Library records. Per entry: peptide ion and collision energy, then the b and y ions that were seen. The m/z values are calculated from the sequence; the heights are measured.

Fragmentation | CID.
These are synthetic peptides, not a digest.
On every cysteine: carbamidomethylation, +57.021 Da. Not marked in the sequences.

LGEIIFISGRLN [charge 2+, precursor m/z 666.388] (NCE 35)
(246.145,3) [y2]
(300.155,15) [b3]
(402.246,8) [y3]
(413.239,25) [b4]
(459.267,56) [y4]
(460.272,7) [y8++]
(526.324,28) [b5]
(543.819,44) [b10++]
(546.299,71) [y5]
(600.361,10) [b11++]
(659.383,4) [y6]
(673.392,25) [b6]
(786.476,38) [b7]
(806.452,100) [y7]
(873.508,25) [b8]
(919.536,41) [y8]
(930.529,5) [b9]
(1032.620,6) [y9]
(1086.631,31) [b10]
(1199.715,17) [b11]

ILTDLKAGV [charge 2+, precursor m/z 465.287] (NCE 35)
(227.175,32) [b2]
(328.223,5) [b3]
(352.203,5) [y7++]
(374.240,5) [y4]
(408.745,7) [y8++]
(443.250,7) [b4]
(487.324,7) [y5]
(556.334,2) [b5]
(602.351,9) [y6]
(703.398,100) [y7]
(816.483,2) [y8]

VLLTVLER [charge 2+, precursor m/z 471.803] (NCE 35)
(175.119,8) [y1]
(213.160,43) [b2]
(304.162,13) [y2]
(326.244,17) [b3]
(365.727,10) [y6++]
(417.246,27) [y3]
(422.269,5) [y7++]
(427.292,10) [b4]
(516.314,14) [y4]
(526.360,13) [b5]
(617.362,44) [y5]
(639.444,5) [b6]
(730.446,100) [y6]
(768.487,2) [b7]
(843.530,3) [y7]

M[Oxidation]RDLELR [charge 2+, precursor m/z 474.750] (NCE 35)
(175.119,6) [y1]
(288.203,100) [y2]
(419.171,11) [b3]
(530.330,14) [y4]
(645.357,6) [y5]
(661.297,83) [b5]
(774.381,9) [b6]

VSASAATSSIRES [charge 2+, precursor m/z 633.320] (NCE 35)
(187.108,2) [b2]
(235.092,5) [y2]
(258.145,2) [b3]
(345.177,6) [b4]
(391.194,50) [y3]
(416.214,17) [b5]
(487.251,20) [b6]
(504.278,31) [y4]
(516.278,27) [b11++]
(540.270,13) [y11++]
(580.799,62) [b12++]
(583.786,4) [y12++]
(588.299,12) [b7]
(591.310,52) [y5]
(675.331,9) [b8]
(678.342,80) [y6]
(762.363,6) [b9]
(779.389,100) [y7]
(850.427,91) [y8]
(875.447,9) [b10]
(921.464,23) [y9]
(1008.496,19) [y10]
(1031.548,38) [b11]
(1079.533,11) [y11]
(1166.565,3) [y12]

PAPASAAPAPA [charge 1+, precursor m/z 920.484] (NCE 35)
(337.187,6) [b4]
(424.219,1) [b5]
(495.256,40) [b6]
(566.293,100) [b7]
(663.346,2) [b8]
(734.383,24) [b9]
(752.394,6) [y9]
(823.431,1) [y10]
(831.436,19) [b10]

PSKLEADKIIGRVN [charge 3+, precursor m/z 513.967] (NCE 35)
(157.097,2) [b3++]
(185.092,6) [b2]
(279.672,2) [y5++]
(313.187,7) [b3]
(336.214,6) [y6++]
(371.193,5) [b7++]
(388.230,3) [y3]
(400.261,23) [y7++]
(426.271,19) [b4]
(435.240,33) [b8++]
(445.252,49) [y4]
(457.775,9) [y8++]
(491.782,97) [b9++]
(493.293,18) [y9++]
(548.324,20) [b10++]
(555.314,8) [b5]
(557.814,9) [y10++]
(558.336,100) [y5]
(576.835,2) [b11++]
(614.356,19) [y11++]
(626.351,6) [b6]
(654.885,15) [b12++]
(671.420,39) [y6]
(678.404,38) [y12++]
(704.420,29) [b13++]
(721.920,77) [y13++]
(741.378,22) [b7]
(799.515,5) [y7]
(869.473,15) [b8]
(914.542,1) [y8]
(982.557,2) [b9]

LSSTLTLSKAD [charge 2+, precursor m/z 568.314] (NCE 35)
(201.123,9) [b2]
(205.082,14) [y2]
(288.155,2) [b3]
(333.177,26) [y3]
(389.203,8) [b4]
(420.209,44) [y4]
(466.277,30) [b9++]
(468.256,10) [y9++]
(501.795,69) [b10++]
(502.287,70) [b5]
(511.772,17) [y10++]
(533.293,52) [y5]
(603.335,15) [b6]
(634.341,100) [y6]
(716.419,14) [b7]
(747.425,26) [y7]
(803.451,18) [b8]
(848.472,10) [y8]
(931.546,45) [b9]
(935.504,33) [y9]
(1002.583,22) [b10]
(1022.536,7) [y10]

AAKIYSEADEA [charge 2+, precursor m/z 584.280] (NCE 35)
(219.098,5) [y2]
(271.176,4) [b3]
(334.124,6) [y3]
(384.261,16) [b4]
(405.162,13) [y4]
(417.721,2) [b8++]
(475.235,20) [b9++]
(513.243,7) [y9++]
(534.204,17) [y5]
(539.756,100) [b10++]
(547.324,78) [b5]
(548.761,35) [y10++]
(621.236,43) [y6]
(634.356,17) [b6]
(763.398,29) [b7]
(784.300,13) [y7]
(834.436,24) [b8]
(897.384,16) [y8]
(949.463,31) [b9]
(1025.479,7) [y9]
(1078.505,4) [b10]

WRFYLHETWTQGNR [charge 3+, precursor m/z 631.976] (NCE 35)
(288.148,3) [y5++]
(289.162,2) [y2]
(327.163,1) [b4++]
(343.188,3) [b2]
(346.183,14) [y3]
(381.188,5) [y6++]
(452.235,56) [b6++]
(474.242,19) [y4]
(496.233,3) [y8++]
(516.756,100) [b7++]
(564.763,17) [y9++]
(567.280,65) [b8++]
(575.290,59) [y5]
(621.305,5) [y10++]
(653.319,10) [b4]
(660.320,11) [b9++]
(702.836,2) [y11++]
(710.844,11) [b10++]
(761.369,49) [y6]
(766.404,41) [b5]
(774.873,10) [b11++]
(776.371,6) [y12++]
(803.383,3) [b12++]
(860.405,6) [b13++]
(862.417,63) [y7]
(903.462,20) [b6]
(991.459,37) [y8]
(1032.505,6) [b7]
(1133.553,3) [b8]

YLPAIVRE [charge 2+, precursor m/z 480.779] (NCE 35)
(277.155,20) [b2]
(342.706,100) [y6++]
(403.230,4) [y3]
(407.253,2) [b7++]
(516.314,3) [y4]
(558.329,3) [b5]
(587.351,1) [y5]
(684.404,52) [y6]
(813.498,2) [b7]